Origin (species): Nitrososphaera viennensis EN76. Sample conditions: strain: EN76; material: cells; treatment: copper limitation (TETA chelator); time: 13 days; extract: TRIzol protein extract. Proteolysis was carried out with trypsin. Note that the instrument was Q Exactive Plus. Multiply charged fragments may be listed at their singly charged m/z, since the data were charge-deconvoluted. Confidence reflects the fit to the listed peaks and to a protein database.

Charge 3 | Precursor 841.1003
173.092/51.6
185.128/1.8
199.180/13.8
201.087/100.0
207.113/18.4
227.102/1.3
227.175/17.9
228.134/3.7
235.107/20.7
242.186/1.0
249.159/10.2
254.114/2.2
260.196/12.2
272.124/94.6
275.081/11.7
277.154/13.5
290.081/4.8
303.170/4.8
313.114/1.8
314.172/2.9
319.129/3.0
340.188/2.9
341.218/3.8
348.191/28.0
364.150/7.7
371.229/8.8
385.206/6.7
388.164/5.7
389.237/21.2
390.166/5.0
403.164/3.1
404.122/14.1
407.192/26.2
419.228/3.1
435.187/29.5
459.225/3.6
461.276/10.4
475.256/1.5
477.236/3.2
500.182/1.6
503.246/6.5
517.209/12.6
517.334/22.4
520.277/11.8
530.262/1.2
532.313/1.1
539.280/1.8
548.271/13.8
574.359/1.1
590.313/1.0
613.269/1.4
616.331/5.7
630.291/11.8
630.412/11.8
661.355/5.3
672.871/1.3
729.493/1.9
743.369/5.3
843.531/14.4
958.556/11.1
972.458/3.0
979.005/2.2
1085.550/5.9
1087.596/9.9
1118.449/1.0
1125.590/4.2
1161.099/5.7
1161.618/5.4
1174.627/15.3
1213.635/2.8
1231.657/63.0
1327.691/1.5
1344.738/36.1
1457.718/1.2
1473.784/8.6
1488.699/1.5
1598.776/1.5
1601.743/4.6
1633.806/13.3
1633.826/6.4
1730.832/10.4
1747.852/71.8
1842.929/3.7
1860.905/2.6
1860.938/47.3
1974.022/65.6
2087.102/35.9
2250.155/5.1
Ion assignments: 260.20 y2 +LK; 389.24 y3 +E; 517.33 y4 +K; 630.41 y5 +I; 729.49 y6 +V; 843.53 y7 +N; 958.56 y8 +D; 1087.60 y9 +E; 1174.63 y10 +S; 1231.66 y11 +G; 616.33 y11++; 1344.74 y12 +L; 672.87 y12++; 1473.78 y13 +E; 1633.81 y14 +C(+57.02); 1747.85 y15 +N; 1860.94 y16 +I; 1974.02 y17 +L; 2087.10 y18 +I; 2250.16 y19 +Y; 1125.59 y19++; 1161.10 y20++ +A; 201.09 b2 +AE; 272.12 b3 +A; 435.19 b4 +Y; 548.27 b5 +I; 661.36 b6 +L; 242.19 y2-H2O; 371.23 y3-H2O; 1213.64 y11-H2O; 1730.83 y15-NH3; 1842.93 y16-H2O; 979.01 y17-NH3++; 254.11 b3-H2O; 530.26 b5-H2O; 173.09 a2; 407.19 a4; 520.28 a5; 199.18 int(IL-CO); 207.11 int(AY-CO); 227.18 int(IL); 228.13 int(IN); 235.11 int(AY); 249.16 int(YI-CO); 275.08 int(NC(+57.02)); 277.15 int(YI); 290.08 int(C(+57.02)E); 341.22 int(LIN); 348.19 int(AYI); 364.15 int(EAY); 388.16 int(INC(+57.02)); 403.16 int(C(+57.02)EL); 404.12 int(NC(+57.02)E); 461.28 int(AYIL); 477.24 int(EAYI); 517.21 int(INC(+57.02)E)
Rank 1: AEAYILINC(+57.02)ELGSEDNVIKELK
Est. probability: 99%
Modified residues: carbamidomethylation on C9; Formula: C110H181N27O38S; Monoisotopic mass: 2520.2782 Da; Precursor error: +0.4 ppm; Taxon: Nitrososphaera viennensis; Neutral mass: 2520.279 Da; Order not shown by the fragments: A1-E2, L21-K22